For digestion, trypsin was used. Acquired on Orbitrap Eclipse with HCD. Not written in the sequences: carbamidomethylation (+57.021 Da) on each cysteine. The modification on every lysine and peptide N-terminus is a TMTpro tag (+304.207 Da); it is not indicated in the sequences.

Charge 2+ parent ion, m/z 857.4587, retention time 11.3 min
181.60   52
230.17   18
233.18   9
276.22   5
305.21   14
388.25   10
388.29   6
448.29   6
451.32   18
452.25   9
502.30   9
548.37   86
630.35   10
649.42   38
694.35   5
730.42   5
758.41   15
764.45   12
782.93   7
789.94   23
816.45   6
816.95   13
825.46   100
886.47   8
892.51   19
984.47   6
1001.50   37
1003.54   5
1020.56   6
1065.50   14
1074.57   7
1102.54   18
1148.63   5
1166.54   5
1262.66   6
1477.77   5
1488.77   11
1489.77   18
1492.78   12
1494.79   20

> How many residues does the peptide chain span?
Residues: 10.

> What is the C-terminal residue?
K, that is, lysine.

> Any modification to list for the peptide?
Yes, as follows: oxidation on M1.

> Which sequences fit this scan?
1. M[Oxidation]NQQGADTPK 99%

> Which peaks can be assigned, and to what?
305.21: cleaved tag | 451.32: y1 | 452.25: b1 | 502.30: b2-CH4SO | 548.37: y2 | 630.35: b3-CH4SO | 649.42: y3 | 694.35: b3 | 758.41: b4-CH4SO | 764.45: y4 | 825.46: prec-CH4SO++ | 886.47: b6-CH4SO | 892.51: y6 | 1001.50: b7-CH4SO | 1003.54: y7-NH3 | 1020.56: y7 | 1065.50: b7 | 1102.54: b8-CH4SO | 1148.63: y8 | 1166.54: b8 | 1262.66: y9